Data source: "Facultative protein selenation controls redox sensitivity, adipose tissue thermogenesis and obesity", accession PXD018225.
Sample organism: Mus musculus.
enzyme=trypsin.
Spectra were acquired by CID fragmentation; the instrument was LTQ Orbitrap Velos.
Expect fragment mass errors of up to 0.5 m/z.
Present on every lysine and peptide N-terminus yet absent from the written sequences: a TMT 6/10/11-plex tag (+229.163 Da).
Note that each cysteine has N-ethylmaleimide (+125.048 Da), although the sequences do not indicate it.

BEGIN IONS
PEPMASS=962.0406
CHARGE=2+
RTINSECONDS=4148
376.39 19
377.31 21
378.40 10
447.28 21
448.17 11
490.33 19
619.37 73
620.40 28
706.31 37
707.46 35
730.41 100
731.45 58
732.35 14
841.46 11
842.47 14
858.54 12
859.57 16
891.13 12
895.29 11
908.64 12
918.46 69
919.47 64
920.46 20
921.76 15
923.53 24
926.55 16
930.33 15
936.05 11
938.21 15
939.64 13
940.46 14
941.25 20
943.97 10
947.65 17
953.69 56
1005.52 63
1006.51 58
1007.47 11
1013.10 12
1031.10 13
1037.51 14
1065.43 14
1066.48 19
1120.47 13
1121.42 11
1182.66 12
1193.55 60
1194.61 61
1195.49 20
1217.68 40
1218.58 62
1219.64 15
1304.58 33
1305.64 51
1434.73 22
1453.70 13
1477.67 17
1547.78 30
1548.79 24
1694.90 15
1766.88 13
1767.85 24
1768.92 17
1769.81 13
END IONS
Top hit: FLESPDFQPSVAK 0.99
Modifications: only the fixed ones; Theoretical neutral mass: 1922.0555 Da; Error: +5.8 ppm; Matched intensity: 46%; Bonds covered: 10 of 12; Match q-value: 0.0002; Source protein: Serine/threonine-protein phosphatase 2A 56 kDa regulatory subunit beta isoform (Ppp2r5b, Q6PD28); Species: Mus musculus; Stretches of unproven order: P9-V11
Fragment matches: [(376.39, "y1"), (447.28, "y2"), (730.41, "y5"), (858.54, "y6"), (1005.52, "y7"), (1120.47, "y8"), (1217.68, "y9"), (1304.58, "y10"), (377.31, "b1"), (490.33, "b2"), (619.37, "b3"), (706.31, "b4"), (918.46, "b6"), (1065.43, "b7"), (1193.55, "b8"), (1547.78, "b12"), (841.46, "y6-NH3"), (1037.51, "a7"), (620.40, "b3 M+1"), (731.45, "y5 M+1"), (1121.42, "y8 M+1"), (1548.79, "b12 M+1")]